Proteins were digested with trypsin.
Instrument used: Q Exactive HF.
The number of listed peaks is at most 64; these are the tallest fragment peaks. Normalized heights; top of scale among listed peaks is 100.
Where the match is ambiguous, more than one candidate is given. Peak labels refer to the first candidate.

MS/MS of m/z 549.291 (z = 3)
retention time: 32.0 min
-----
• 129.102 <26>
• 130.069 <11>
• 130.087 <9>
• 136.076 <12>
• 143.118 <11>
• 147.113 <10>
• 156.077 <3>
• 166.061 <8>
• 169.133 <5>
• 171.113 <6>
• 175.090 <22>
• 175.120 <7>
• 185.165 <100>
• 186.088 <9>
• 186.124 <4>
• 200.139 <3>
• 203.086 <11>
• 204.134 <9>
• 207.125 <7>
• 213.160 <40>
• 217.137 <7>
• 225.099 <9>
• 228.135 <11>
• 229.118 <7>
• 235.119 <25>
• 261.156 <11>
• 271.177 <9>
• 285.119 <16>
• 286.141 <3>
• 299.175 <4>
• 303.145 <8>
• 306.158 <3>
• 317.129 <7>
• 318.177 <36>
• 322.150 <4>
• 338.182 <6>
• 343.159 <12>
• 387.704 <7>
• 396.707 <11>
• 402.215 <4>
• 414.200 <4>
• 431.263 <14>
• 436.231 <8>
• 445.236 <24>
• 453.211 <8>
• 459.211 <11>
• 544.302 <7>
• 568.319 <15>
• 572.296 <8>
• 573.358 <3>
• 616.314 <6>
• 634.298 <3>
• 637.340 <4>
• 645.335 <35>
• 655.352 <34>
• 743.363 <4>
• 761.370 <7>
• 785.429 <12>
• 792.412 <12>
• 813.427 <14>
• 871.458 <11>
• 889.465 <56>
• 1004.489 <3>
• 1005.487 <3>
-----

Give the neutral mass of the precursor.
1644.851 Da, calculated as (m/z − 1.00728) × 3.

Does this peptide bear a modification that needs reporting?
None to report.

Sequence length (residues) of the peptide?
17 residues long.

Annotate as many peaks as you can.
* 147.11 = y1
* 204.13 = y2
* 261.16 = y3
* 318.18 = y4
* 431.26 = y5
* 568.32 = y6
* 655.35 = y7
* 792.41 = y8
* 396.71 = y8^2+
* 889.47 = y9
* 445.24 = y9^2+
* 1004.49 = y10
* 616.31 = y13^2+
* 213.16 = b2
* 129.10 = y1-H2O
* 130.09 = y1-NH3
* 186.12 = y2-H2O
* 637.34 = y7-H2O
* 387.70 = y8-H2O^2+
* 871.46 = y9-H2O
* 436.23 = y9-H2O^2+
* 185.17 = a2
* 143.12 = int GI-CO
* 171.11 = int GI
* 175.09 = int MA-CO
* 186.09 = int AGG
* 203.09 = int MA
* 207.13 = int PH-CO
* 225.10 = int HS
* 228.14 = int GGI
* 229.12 = int ID
* 235.12 = int PH
* 286.14 = int GID
* 317.13 = int MAGG
* 322.15 = int PHS
* 338.18 = int SHI
* 343.16 = int GGID
* 459.21 = int PHSH
* 572.30 = int PHSHI
* 1005.49 = y10 isotope

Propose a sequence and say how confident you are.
{"VIMAGGIDPHSHIGGGK": 0.90}